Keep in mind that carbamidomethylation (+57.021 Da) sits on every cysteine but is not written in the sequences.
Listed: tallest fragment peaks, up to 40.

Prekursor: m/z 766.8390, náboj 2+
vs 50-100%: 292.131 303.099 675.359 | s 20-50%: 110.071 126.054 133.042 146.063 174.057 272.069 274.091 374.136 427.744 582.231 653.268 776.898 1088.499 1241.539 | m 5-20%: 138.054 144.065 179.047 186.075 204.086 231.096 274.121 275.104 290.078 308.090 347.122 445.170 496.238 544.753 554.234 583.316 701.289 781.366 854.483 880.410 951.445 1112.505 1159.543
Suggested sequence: (ac)-MEAAHAKTTEECL
Probability correct: 0.99
Modifications: acetylation on the N-terminus | Precursor error: -0.8 ppm | Share of listed intensity explained: 60% | Bonds covered: 10 of 12 | Protein: Sarcoplasmic/endoplasmic reticulum calcium ATPase 1 (ATP2A1, O14983) | Position in protein: 1-13 | Species: Homo sapiens | Precursor neutral mass: 1531.663 Da | Order not fixed by the main ion series: T8-E10
Ion assignments: 110.071 imm. H | 133.042 imm. C(cam) | 146.063 a1 | 174.057 b1 | 231.096 int TE | 272.069 int EC-H2O | 274.121 y2-H2O | 275.104 a2 | 290.078 int EC | 292.131 y2 | 303.099 b2 | 374.136 b3 | 445.170 b4 | 544.753 y9++ | 554.234 a5 | 582.231 b5 | 653.268 b6 | 701.289 b12++ | 781.366 b7 | 880.410 y7 | 951.445 y8 | 1088.499 y9 | 1112.505 b10 | 1159.543 y10 | 1241.539 b11

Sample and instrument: The sample material stems from Homo sapiens. Precursor fragmentation: HCD.